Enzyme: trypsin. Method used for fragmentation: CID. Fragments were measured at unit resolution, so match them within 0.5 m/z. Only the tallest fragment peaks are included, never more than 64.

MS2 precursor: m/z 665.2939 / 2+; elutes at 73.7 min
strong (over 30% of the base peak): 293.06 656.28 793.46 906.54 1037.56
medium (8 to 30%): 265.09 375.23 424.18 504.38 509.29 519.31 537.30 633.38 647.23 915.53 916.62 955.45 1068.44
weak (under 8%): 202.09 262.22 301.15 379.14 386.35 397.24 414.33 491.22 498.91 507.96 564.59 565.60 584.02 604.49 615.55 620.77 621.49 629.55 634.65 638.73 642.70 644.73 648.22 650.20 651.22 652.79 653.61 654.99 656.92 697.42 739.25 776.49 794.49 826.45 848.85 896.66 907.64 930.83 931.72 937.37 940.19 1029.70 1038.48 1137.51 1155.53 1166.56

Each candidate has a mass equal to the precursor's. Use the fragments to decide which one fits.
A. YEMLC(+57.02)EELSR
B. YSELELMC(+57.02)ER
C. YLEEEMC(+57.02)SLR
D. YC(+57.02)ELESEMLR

A, peptide YEMLC(+57.02)EELSR.

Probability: 0.99
Marked peaks:
mz,ion
262.22,y2
375.23,y3
504.38,y4
633.38,y5
793.46,y6
397.24,y6++
906.54,y7
1037.56,y8
1166.56,y9
293.06,b2
424.18,b3
537.30,b4
697.42,b5
826.45,b6
955.45,b7
1068.44,b8
1155.53,b9
519.31,b4-H2O
937.37,b7-H2O
1137.51,b9-H2O
265.09,a2
509.29,a4
656.28,precursor-H2O++
794.49,y6 13C
907.64,y7 13C
1038.48,y8 13C